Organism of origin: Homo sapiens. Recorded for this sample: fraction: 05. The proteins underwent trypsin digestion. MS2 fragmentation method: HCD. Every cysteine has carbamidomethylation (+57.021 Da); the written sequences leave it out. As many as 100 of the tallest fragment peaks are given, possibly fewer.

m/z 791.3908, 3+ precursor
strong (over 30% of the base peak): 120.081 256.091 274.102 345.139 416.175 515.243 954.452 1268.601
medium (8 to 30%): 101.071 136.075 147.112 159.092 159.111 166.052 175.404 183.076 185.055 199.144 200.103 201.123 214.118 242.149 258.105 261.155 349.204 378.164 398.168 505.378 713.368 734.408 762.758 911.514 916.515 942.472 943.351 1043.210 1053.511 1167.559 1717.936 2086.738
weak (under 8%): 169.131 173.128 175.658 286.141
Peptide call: DSAAAVVVYDITNVN[+0.9840]SFQQTTK (0.40) or DSAAAVVVYDITNVNSFQQ[+0.9840]TTK (0.25) or DSAAAVVVYDITNVNSFQ[+0.9840]QTTK (0.25)
The site of the modification is ambiguous.
Peak labels (best match):
147.112 y1
349.204 y3
954.452 y8
1053.511 y9
1167.559 y10
1268.601 y11
274.102 b3
345.139 b4
416.175 b5
515.243 b6
185.055 b2-H2O
256.091 b3-H2O
398.168 b5-H2O
199.144 VV internal
214.118 NV internal
242.149 AAV internal
378.164 VYD internal
101.071 imm(Q)
120.081 imm(F)
136.075 imm(Y)